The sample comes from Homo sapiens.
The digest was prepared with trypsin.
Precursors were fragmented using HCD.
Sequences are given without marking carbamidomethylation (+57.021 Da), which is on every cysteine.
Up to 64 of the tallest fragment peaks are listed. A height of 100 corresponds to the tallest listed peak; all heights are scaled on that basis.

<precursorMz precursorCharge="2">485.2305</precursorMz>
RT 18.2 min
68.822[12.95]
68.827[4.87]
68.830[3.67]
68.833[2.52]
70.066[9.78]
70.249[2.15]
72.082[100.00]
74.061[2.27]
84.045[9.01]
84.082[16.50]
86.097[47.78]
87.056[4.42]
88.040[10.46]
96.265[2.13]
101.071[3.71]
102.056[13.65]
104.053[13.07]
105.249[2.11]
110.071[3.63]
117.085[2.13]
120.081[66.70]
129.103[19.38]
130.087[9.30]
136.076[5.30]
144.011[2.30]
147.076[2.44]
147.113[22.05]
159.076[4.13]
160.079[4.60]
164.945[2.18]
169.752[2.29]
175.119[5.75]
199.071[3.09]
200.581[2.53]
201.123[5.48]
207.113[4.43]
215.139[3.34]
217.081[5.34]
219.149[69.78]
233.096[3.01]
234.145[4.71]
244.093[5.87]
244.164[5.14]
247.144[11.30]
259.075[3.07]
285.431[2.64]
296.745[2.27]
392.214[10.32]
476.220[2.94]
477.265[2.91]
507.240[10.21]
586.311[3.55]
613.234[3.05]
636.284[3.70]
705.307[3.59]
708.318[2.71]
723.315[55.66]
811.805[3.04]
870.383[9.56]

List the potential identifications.
VFSEDGTSK [very strong]

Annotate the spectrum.
72.082,imm V
219.149,a2+
120.081,imm F
723.315,y7+
147.113,y1+
129.103,y1-H2O+
84.082,imm K-NH3
102.056,imm E
247.144,b2+
88.040,imm D
392.214,y4+
507.240,y5+
870.383,y8+
130.087,y1-NH3+
84.045,imm E-H2O
217.081,internal SE
234.145,y2+
159.076,internal GT
636.284,y6+
705.307,y7-H2O+
199.071,internal SE-H2O
476.220,precursor-H2O++
74.061,imm T

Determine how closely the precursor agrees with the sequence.
Error in ppm: +1.4 (calculated m/z 485.2298).

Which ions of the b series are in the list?
b2.